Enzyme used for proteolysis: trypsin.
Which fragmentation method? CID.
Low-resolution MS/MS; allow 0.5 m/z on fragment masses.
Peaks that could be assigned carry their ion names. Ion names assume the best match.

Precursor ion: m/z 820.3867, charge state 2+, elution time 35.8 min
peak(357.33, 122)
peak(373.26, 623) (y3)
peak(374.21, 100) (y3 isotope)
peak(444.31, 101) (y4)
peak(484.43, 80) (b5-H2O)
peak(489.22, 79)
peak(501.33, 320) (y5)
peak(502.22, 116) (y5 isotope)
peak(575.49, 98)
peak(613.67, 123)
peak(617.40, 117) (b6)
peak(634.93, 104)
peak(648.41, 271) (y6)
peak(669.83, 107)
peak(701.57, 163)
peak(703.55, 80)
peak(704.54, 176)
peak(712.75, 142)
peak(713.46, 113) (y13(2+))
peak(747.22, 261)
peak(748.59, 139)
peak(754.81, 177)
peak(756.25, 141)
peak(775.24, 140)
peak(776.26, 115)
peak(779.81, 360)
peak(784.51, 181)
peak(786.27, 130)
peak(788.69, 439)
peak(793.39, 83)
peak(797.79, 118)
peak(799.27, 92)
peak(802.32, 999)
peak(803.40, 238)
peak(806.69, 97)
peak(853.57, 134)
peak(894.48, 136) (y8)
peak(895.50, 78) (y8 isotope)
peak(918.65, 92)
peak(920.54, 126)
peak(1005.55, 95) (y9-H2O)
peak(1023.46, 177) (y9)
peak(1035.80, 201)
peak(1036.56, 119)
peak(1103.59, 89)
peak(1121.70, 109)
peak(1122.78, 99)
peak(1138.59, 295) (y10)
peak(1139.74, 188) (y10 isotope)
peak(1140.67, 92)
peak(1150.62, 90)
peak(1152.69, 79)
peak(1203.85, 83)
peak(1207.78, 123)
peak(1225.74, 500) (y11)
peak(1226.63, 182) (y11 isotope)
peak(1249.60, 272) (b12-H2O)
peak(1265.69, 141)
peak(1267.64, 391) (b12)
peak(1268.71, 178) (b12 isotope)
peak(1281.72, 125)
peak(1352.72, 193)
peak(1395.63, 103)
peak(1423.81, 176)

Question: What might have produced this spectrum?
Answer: LTSISDEM[Oxidation]VM[Oxidation]GAPTR (0.99)

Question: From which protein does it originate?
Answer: DNA polymerase III PolC-type (polC, A0A1M6CCU0, Butyrivibrio fibrisolvens), residues 597 to 611.

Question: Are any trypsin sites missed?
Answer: Zero missed sites.

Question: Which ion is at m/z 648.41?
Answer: The peak at m/z 648.41 belongs to y6, i.e. the last 6 residues (MGAPTR), charge 1+.

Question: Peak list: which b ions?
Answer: b6 and b12.